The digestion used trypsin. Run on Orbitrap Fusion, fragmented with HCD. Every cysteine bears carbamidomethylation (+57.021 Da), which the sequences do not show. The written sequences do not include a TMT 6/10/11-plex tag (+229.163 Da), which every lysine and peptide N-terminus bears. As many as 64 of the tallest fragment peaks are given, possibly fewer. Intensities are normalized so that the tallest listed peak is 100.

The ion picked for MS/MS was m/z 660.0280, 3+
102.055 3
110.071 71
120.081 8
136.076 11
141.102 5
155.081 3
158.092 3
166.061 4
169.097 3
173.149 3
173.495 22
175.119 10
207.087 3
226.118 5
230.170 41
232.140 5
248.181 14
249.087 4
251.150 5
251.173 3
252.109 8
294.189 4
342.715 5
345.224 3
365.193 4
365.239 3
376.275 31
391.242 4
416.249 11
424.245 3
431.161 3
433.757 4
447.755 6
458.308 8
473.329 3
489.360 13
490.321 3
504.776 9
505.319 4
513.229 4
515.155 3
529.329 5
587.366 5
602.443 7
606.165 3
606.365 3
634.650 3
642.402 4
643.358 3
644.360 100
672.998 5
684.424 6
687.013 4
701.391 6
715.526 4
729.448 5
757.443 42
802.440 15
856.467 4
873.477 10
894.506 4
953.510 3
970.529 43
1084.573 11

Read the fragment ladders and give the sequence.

The precursor appears at m/z 660.0280 with charge 3+; its neutral mass is 1977.062 Da.

y ladder, read from the C-terminal end, beginning with water plus a proton (19.018):
y1 175.119: +156.101 = R
y2 232.140: +57.021 = G
y3 345.224: +113.084 = L/I
y4 458.308: +113.084 = L/I
y6 701.391: +243.083 = a gap consistent with D + Q, or E + N, or G + W
y7 802.440: +101.049 = T
y8 873.477: +71.037 = A
y9 970.529: +97.052 = P
y10 1084.573: +114.044 = N
What is left from the last y ion to MH+: 893.50 = a gap that this step does not resolve

With a proton (1.007) as the starting point, the b ladder from the N-terminus reads:
b1 416.249: +415.242 = W with the terminal +229.16
b2 529.329: +113.080 = L/I
b3 644.360: +115.031 = D
b4 757.443: +113.083 = L/I
b5 894.506: +137.063 = H

Reading, N- to C-terminus: WLDLHNPAT{243.083}LLGR (unresolved stretches are given as masses). Leu and Ile weigh the same, so both are written L.

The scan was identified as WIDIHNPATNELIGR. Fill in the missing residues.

The gap of 243.083 is NE, calculated 243.086.
The whole peptide comes to 1977.063 Da, against 1977.062 measured.

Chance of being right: 0.99
Peak labels: 102.055 imm(E); 110.071 imm(H); 141.102 internal-PA-CO; 158.092 y1-NH3; 169.097 internal-PA; 175.119 y1; 230.170 intact tag; 232.140 y2; 251.150 internal-IH; 252.109 internal-HN; 345.224 y3; 365.193 internal-IHN; 416.249 b1; 447.755 b5++; 458.308 y4; 504.776 b6++; 513.229 internal-PATNE; 529.329 b2; 644.360 b3; 701.391 y6; 729.448 a4; 757.443 b4; 802.440 y7; 873.477 y8; 894.506 b5; 953.510 y9-NH3; 970.529 y9; 1084.573 y10